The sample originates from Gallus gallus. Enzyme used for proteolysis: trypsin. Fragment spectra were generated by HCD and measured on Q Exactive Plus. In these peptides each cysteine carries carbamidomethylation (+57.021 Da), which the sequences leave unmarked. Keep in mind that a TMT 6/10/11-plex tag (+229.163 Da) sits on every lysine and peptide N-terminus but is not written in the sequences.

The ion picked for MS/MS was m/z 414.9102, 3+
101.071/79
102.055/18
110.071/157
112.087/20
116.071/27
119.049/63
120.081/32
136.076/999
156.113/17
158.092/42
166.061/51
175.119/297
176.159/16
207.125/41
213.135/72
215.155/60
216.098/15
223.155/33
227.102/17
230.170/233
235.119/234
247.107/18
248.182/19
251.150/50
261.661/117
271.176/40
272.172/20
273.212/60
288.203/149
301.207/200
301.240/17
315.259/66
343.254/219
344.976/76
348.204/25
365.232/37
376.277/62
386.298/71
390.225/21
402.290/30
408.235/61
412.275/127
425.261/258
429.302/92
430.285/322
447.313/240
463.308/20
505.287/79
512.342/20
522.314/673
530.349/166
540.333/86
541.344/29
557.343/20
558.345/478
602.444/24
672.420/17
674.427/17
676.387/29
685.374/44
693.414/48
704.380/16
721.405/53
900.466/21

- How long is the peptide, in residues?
  Its length is 8 residues.

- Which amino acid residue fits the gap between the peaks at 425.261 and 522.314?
  Spacing 97.053 -> proline (P), residue mass 97.053.

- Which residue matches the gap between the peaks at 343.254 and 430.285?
  Taking the difference yields 87.031, in agreement with serine (S), residue mass 87.032.

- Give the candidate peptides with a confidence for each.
  1. LSQYPHLR 99%

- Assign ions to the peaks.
  175.119 [y1], 288.203 [y2], 425.261 [y3], 213.135 [y3^2], 522.314 [y4], 261.661 [y4^2], 685.374 [y5], 900.466 [y7], 343.254 [b1], 430.285 [b2], 558.345 [b3], 721.405 [b4], 158.092 [y1-NH3], 271.176 [y2-NH3], 408.235 [y3-NH3], 505.287 [y4-NH3], 412.275 [b2-H2O], 540.333 [b3-H2O], 704.380 [b4-NH3], 315.259 [a1], 402.290 [a2], 530.349 [a3], 693.414 [a4], 207.125 [int PH-CO], 216.098 [int SQ], 223.155 [int HL-CO], 235.119 [int PH], 251.150 [int HL], 348.204 [int PHL], 101.071 [imm(Q)], 110.071 [imm(H)], 112.087 [imm(R-NH3)], 136.076 [imm(Y)], 230.170 [cleaved tag]

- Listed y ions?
  y1, y2, y3, y4, y5 and y7.

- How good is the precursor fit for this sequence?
  The theoretical m/z is 414.9101, which gives an error of +0.3 ppm.